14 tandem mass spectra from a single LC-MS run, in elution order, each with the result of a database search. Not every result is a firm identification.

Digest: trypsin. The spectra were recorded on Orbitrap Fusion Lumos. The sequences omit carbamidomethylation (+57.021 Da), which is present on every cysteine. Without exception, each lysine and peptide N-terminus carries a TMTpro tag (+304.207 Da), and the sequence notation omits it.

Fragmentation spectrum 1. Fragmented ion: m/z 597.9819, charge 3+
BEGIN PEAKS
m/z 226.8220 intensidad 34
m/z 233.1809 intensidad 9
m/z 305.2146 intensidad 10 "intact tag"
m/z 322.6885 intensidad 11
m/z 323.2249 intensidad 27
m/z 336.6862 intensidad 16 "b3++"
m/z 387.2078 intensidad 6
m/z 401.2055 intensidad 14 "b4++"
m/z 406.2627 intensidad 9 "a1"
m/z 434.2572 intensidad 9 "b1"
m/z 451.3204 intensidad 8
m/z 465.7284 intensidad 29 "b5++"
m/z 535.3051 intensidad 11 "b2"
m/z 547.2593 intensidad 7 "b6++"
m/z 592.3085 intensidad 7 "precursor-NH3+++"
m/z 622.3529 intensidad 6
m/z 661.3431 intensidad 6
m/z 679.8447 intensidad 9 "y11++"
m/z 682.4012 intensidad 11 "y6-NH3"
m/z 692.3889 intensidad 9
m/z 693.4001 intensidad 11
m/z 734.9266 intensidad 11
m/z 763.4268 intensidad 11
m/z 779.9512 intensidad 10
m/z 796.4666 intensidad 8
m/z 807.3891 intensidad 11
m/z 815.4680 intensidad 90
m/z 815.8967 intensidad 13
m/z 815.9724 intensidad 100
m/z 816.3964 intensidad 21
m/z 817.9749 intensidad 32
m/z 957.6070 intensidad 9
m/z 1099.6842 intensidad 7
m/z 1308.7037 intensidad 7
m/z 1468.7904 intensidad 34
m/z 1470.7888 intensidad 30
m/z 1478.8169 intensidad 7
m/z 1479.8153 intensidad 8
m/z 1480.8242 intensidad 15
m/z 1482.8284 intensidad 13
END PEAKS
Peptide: ETHEEYALSRPR
Estimated confidence: 99%
Also possible: none in contention
Mods: only the fixed ones; Molecular formula: C71[13C]7H123N21[15N]2O25; Residues whose order the peaks leave open: A7-R12

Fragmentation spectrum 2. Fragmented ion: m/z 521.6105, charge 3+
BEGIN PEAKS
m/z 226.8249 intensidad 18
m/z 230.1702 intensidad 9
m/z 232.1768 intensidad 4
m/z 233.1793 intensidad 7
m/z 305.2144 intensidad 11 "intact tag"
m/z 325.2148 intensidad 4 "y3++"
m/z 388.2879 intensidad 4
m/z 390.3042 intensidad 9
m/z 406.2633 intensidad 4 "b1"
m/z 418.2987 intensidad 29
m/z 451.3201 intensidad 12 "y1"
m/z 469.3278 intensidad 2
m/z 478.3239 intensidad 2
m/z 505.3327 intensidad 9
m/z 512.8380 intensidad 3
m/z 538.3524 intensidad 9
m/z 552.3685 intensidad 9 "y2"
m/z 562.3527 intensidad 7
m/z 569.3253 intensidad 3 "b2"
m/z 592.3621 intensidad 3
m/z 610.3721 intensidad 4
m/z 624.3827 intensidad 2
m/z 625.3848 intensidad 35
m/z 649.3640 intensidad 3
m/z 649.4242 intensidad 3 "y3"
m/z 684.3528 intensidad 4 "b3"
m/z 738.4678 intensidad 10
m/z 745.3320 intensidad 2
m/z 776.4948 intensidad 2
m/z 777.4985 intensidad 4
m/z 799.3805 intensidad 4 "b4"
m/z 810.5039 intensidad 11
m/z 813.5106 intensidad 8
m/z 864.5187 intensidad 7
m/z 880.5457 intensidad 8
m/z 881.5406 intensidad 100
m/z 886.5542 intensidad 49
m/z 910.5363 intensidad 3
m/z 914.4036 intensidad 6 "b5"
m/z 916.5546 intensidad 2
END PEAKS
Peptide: TYDDDPTK
Estimated confidence: 90%
Also possible: none in contention
Mods: only the fixed ones; Molecular formula: C56[13C]14H109N11[15N]4O24; Residues whose order the peaks leave open: none

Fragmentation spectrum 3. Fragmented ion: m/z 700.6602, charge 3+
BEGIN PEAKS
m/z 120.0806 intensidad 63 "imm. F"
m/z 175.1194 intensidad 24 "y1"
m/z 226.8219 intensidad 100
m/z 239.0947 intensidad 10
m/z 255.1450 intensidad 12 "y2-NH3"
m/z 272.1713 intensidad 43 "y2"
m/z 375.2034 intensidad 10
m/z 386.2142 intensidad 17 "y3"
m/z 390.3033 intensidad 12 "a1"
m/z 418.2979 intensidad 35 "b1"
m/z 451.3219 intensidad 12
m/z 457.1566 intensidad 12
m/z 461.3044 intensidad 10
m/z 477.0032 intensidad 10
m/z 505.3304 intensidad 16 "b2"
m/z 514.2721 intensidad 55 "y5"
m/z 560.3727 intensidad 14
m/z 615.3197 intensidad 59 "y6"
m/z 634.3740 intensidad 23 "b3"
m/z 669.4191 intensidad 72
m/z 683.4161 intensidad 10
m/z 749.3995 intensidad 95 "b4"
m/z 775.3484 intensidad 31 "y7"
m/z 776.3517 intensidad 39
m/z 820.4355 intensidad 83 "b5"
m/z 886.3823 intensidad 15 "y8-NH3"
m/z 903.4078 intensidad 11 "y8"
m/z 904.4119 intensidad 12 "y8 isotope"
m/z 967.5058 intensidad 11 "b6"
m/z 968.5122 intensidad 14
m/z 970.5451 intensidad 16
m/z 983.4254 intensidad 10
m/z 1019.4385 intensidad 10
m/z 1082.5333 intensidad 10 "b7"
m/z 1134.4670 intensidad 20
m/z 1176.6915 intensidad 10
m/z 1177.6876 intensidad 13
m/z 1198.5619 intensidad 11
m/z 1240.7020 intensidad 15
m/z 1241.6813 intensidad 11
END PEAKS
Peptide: LSEDAFDDQCTGANPR
Estimated confidence: 99%
Also possible: none in contention
Mods: only the fixed ones; Molecular formula: C80[13C]7H135N23[15N]2O33S; Residues whose order the peaks leave open: G12-A13

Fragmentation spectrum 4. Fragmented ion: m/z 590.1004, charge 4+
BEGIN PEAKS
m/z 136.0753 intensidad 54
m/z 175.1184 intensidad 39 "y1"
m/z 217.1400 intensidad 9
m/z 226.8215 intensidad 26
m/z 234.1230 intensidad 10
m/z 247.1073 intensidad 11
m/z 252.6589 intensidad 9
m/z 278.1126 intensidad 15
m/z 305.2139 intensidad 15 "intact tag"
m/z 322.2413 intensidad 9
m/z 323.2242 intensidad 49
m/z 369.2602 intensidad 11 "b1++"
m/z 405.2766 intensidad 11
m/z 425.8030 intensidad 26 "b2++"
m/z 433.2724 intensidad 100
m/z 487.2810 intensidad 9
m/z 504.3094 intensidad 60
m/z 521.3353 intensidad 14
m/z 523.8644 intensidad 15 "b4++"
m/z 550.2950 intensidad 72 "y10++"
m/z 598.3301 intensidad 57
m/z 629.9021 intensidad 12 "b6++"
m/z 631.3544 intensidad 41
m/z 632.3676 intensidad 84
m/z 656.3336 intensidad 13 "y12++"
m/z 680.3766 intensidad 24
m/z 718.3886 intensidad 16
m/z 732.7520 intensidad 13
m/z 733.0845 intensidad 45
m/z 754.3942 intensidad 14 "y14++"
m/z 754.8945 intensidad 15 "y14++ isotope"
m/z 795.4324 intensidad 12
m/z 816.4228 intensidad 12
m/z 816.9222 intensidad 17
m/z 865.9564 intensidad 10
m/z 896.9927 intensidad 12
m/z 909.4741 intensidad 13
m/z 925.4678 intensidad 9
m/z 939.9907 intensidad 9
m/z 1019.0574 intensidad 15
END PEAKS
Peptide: KLPVPDSPGLRPTTDR
Estimated confidence: 90%
Also possible: none in contention
Mods: only the fixed ones; Molecular formula: C92[13C]14H179N25[15N]4O30; Residues whose order the peaks leave open: P3-V4, P5-D6, S7-D15

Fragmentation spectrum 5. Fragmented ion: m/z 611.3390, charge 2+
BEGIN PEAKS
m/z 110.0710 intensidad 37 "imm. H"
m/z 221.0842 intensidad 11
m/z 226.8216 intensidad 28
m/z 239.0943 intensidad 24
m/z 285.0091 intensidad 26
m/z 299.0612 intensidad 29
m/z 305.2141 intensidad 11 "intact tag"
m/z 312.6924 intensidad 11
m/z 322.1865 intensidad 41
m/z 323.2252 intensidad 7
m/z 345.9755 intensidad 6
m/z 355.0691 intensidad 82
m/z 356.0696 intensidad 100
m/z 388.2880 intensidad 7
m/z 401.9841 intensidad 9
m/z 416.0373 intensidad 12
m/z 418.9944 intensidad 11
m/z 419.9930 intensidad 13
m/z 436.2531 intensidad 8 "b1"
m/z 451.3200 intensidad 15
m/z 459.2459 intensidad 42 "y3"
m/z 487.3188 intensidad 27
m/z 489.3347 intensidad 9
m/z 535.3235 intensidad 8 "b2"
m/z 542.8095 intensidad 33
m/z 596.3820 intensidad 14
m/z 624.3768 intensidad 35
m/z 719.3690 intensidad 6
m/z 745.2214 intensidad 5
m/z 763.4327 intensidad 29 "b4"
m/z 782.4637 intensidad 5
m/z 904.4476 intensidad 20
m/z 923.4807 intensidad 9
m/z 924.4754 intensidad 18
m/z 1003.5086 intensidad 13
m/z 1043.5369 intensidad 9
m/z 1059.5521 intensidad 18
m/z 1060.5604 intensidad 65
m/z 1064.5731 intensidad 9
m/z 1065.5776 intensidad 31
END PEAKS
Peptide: MVIDFRH
Estimated confidence: 85%
Also possible: anything else, probability 15%
Mods: only the fixed ones; Molecular formula: C49[13C]7H89N13[15N]2O13S; Residues whose order the peaks leave open: I3-D4, F5-H7

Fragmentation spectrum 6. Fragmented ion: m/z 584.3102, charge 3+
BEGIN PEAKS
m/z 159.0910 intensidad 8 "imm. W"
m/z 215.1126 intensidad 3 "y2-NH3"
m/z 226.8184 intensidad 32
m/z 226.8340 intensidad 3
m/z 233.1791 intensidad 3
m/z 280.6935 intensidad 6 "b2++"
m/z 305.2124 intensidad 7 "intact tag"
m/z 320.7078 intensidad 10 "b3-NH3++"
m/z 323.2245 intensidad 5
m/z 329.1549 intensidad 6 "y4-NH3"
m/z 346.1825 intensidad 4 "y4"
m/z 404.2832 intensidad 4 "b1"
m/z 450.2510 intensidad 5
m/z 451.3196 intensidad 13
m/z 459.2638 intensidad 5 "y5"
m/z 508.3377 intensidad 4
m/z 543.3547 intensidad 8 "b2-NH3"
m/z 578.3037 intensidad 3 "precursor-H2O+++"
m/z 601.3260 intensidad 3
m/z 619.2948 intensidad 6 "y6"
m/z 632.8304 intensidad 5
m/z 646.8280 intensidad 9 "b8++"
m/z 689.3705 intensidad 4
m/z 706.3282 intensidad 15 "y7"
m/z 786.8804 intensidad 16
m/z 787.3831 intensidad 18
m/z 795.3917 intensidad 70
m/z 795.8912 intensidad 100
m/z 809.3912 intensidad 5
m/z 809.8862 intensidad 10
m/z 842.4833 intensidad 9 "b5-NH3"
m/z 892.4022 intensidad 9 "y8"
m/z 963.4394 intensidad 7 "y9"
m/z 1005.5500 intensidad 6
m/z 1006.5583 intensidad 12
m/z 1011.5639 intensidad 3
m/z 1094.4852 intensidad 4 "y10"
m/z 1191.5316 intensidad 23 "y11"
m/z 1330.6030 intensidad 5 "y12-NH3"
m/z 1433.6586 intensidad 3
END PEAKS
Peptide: VRPMAWSCLGGGR
Estimated confidence: 99%
Also possible: none in contention
Mods: only the fixed ones; Molecular formula: C69[13C]7H124N22[15N]2O19S2; Residues whose order the peaks leave open: G10-R13

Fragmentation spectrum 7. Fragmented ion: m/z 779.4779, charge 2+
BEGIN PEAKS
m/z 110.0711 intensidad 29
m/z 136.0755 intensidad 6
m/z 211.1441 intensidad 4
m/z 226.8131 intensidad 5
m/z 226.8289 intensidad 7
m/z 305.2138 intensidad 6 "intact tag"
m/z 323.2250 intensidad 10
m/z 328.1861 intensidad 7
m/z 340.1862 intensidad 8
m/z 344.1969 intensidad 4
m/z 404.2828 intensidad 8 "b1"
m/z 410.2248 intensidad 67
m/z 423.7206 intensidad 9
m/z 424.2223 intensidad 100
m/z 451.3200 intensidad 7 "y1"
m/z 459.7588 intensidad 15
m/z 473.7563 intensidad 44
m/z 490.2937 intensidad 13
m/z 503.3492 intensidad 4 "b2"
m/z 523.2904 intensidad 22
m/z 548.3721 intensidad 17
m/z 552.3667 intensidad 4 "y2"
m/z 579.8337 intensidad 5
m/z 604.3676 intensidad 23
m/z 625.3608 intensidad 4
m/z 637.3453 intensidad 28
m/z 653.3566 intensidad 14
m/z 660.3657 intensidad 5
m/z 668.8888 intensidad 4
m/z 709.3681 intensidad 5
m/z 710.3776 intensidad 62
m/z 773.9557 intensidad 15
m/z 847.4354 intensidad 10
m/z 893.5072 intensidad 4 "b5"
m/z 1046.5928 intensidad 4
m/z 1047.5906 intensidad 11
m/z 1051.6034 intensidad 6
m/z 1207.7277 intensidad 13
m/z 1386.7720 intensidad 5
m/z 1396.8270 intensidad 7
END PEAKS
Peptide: VVFNEITK
Estimated confidence: 90%
Also possible: none in contention
Mods: only the fixed ones; Molecular formula: C60[13C]14H122N12[15N]4O19; Residues whose order the peaks leave open: F3-E5

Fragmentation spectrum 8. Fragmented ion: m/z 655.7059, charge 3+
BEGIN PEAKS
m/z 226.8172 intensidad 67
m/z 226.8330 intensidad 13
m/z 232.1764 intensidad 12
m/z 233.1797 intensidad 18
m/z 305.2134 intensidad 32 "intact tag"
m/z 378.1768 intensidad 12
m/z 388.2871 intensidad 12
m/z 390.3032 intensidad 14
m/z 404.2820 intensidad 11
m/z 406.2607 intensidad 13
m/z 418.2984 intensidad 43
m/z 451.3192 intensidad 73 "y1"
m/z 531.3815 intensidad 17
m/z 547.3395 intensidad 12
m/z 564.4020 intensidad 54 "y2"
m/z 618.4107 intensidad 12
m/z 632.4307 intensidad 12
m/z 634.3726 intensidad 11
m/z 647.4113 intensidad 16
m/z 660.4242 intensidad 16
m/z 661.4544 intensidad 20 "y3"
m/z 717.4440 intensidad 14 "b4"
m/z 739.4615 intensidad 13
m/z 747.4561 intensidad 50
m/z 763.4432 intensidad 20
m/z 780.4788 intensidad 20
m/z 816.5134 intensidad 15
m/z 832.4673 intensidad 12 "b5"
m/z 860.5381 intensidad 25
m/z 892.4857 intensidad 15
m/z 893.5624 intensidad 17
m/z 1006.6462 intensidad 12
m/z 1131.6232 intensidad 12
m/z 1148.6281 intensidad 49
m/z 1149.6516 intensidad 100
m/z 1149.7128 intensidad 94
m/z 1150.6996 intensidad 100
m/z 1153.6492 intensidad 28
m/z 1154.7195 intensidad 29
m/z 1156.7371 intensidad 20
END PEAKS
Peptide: GEIIDEDDLPIK
Estimated confidence: 90%
Also possible: none in contention
Mods: only the fixed ones; Molecular formula: C75[13C]14H147N15[15N]4O29; Residues whose order the peaks leave open: G1-I4, E6-L9

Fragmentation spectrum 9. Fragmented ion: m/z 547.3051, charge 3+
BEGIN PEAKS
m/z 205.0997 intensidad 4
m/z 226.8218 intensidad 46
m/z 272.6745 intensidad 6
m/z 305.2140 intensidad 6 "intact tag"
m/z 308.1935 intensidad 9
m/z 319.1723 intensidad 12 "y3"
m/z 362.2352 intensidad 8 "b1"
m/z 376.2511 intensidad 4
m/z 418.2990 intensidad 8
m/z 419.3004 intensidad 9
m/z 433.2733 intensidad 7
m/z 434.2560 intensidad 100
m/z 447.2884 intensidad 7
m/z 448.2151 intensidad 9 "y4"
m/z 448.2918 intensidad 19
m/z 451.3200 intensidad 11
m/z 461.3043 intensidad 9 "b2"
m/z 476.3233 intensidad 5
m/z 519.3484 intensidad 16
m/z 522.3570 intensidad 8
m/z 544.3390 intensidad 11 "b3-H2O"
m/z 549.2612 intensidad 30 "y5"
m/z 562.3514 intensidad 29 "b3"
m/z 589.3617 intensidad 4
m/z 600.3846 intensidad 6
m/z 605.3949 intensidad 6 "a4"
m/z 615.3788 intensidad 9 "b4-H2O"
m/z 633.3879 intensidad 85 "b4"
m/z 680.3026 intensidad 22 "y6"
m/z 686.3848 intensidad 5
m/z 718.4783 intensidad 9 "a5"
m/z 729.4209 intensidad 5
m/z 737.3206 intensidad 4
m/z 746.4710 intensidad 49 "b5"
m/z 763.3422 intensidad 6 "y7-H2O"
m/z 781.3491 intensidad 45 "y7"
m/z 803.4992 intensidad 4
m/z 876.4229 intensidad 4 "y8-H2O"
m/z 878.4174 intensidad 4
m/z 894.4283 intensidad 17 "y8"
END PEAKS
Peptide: GVTAIITMTESGR
Estimated confidence: 99%
Also possible: none in contention
Mods: only the fixed ones; Molecular formula: C63[13C]7H123N17[15N]2O23S; Residues whose order the peaks leave open: S11-R13

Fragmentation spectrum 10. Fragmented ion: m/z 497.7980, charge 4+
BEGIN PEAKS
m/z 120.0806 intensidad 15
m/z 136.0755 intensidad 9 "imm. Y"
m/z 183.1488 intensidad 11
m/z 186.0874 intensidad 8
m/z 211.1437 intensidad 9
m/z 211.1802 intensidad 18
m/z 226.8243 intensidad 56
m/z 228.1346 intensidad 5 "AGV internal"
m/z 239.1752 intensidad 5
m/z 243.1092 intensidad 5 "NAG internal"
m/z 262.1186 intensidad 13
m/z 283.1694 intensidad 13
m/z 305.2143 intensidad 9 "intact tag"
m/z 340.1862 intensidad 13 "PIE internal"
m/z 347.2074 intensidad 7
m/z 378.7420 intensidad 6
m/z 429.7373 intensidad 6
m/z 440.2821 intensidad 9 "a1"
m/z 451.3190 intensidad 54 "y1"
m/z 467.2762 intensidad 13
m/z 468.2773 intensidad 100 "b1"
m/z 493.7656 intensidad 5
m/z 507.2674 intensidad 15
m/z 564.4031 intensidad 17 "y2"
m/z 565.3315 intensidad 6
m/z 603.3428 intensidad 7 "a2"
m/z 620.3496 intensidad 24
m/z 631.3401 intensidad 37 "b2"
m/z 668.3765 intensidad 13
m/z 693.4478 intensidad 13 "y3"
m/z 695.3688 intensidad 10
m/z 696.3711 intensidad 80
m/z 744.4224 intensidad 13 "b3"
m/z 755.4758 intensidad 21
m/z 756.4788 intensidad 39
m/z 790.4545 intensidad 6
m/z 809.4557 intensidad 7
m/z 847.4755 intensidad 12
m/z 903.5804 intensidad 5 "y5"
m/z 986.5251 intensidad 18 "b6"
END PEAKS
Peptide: YYLNAGVPIEIK
Estimated confidence: 99%
Also possible: none in contention
Mods: only the fixed ones; Molecular formula: C82[13C]14H152N16[15N]4O24; Residues whose order the peaks leave open: N4-G6, P8-I9

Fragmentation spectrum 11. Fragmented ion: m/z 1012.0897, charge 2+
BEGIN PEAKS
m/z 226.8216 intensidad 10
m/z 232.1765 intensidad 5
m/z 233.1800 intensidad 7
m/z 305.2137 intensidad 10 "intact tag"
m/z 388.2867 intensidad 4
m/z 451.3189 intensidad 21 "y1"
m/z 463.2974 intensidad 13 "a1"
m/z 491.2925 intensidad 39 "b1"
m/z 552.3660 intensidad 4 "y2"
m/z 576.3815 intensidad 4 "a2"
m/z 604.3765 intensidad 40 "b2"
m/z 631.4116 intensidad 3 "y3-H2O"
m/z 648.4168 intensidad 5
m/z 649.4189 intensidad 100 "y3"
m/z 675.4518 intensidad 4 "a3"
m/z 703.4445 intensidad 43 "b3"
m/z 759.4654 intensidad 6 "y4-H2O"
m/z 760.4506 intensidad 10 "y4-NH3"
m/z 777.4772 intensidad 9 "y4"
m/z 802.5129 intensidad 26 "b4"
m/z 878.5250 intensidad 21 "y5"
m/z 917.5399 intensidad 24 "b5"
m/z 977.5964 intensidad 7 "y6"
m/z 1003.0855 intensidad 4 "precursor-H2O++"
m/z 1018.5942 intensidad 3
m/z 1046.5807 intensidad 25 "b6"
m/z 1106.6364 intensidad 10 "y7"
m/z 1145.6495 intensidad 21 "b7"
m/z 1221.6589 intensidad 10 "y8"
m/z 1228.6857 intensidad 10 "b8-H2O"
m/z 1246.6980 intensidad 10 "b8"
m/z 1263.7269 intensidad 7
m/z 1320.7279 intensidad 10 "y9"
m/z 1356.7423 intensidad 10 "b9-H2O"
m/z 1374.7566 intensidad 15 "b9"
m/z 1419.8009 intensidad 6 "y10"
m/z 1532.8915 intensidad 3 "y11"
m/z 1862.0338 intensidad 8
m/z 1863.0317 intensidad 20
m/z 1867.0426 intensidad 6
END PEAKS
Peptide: WLVVDEVTQPTK
Estimated confidence: 99%
Also possible: none in contention
Mods: only the fixed ones; Molecular formula: C81[13C]14H153N17[15N]4O26; Residues whose order the peaks leave open: none

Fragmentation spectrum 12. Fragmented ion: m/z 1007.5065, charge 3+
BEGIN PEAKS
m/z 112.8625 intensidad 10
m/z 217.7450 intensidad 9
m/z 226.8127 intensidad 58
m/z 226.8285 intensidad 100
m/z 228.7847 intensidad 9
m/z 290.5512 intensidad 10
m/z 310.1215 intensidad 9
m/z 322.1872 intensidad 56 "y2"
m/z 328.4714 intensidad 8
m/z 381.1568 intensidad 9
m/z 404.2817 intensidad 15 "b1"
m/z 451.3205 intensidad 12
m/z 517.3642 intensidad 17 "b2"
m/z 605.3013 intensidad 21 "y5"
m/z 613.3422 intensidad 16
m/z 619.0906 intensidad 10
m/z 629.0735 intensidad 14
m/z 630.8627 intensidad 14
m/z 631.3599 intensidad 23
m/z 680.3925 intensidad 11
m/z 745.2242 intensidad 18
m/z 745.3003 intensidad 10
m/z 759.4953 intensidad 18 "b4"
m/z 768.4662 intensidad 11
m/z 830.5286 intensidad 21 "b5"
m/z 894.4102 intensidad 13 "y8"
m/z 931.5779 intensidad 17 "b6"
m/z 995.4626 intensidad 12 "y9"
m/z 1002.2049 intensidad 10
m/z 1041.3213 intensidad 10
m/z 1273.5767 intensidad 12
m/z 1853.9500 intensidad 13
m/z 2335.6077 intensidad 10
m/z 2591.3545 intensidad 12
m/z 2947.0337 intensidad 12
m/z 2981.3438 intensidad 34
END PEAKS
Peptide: VLIEATSNQVNQFGGYTGMTPADFR
Estimated confidence: 90%
Also possible: none in contention
Mods: only the fixed ones; Molecular formula: C127[13C]7H207N33[15N]2O42S; Residues whose order the peaks leave open: I3-E4, S7-Y16, G18-T20, P21-D23, F24-R25

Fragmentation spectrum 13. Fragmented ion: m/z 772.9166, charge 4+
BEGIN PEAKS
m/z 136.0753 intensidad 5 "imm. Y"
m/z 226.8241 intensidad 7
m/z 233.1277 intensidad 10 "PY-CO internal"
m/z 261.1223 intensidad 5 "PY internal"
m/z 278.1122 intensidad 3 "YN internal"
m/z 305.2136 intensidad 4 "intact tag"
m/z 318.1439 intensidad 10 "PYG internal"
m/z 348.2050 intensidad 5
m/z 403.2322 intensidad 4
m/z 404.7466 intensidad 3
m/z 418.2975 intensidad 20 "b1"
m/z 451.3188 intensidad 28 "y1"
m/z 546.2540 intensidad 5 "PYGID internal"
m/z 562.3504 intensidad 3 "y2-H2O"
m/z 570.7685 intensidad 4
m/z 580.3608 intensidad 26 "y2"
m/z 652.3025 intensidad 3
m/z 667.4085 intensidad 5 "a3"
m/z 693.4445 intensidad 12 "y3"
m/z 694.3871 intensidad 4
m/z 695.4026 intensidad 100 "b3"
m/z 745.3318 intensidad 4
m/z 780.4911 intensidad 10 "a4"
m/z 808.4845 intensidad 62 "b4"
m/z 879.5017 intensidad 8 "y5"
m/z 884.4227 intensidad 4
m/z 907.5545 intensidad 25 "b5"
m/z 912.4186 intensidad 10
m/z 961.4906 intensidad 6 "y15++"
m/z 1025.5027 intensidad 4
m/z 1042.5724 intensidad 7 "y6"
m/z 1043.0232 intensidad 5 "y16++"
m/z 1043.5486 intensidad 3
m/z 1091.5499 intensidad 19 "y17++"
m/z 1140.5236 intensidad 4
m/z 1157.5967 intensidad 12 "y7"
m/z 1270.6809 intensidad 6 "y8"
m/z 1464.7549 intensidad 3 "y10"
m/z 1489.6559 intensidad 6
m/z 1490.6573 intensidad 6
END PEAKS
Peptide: LYNIVPYGIDATGHIDYADLEK
Estimated confidence: 85%
Also possible: LYNIVPYGIDATGHIDYDALEK, probability 10%
The peaks leave doubt about the order of one residue pair.
Mods: only the fixed ones; Molecular formula: C130[13C]14H220N28[15N]4O42; Residues whose order the peaks leave open: Y2-N3, G8-T12, G13-H14, A18-D19

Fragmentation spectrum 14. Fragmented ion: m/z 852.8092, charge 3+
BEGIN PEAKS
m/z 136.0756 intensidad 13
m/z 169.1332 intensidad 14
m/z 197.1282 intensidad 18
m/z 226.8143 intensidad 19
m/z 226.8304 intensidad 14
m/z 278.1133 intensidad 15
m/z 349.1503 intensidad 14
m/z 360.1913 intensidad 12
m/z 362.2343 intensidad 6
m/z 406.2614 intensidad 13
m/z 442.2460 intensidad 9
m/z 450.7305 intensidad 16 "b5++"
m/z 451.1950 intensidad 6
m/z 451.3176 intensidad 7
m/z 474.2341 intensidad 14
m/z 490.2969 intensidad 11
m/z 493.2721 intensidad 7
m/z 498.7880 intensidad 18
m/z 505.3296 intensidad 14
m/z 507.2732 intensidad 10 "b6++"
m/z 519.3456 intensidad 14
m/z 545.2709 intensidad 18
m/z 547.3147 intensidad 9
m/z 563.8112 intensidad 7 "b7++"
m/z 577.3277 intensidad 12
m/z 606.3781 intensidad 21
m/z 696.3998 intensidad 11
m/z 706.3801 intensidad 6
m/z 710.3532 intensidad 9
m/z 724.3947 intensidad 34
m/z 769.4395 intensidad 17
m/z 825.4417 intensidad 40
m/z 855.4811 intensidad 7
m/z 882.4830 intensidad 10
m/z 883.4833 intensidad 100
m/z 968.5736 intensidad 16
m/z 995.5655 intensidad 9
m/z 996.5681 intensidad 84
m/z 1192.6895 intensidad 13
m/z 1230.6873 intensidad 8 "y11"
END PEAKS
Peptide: M(ox)VHPDIILSPQLFGSEILAR
Estimated confidence: 60%
Also possible: NATEAALAEVNNQYKRR, probability 15%; anything else, probability 25%
More than one peptide fits the precursor and some of the fragments.